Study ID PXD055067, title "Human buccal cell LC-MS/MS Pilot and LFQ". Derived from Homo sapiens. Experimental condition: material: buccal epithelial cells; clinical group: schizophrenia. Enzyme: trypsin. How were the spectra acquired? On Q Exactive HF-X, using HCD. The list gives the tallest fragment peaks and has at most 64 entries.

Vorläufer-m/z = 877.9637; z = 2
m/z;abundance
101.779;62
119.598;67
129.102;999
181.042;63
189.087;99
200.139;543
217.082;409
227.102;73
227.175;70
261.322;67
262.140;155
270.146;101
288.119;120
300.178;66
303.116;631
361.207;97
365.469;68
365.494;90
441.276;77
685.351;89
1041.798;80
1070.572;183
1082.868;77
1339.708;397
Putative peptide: SEAKPATPEIQEIVDK
Confidence in the match: 90%
Modifications: none; Calculated monoisotopic mass: 1753.9098 Da; Explained intensity: 57%; Bond coverage: 6 of 15; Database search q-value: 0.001; Protein match: Cystatin-A (CSTA, P01040); Observed mass: 1753.913 Da; Residues whose order the peaks leave open: S1-E2, P5-T7, P8-I13, D15-K16
Peak identities:
y2: 262.140
y3: 361.207
y9: 1070.572
y12: 1339.708
b2: 217.082
b3: 288.119
b7: 685.351
y1-H2O: 129.102
a2: 189.087
int PAT: 270.146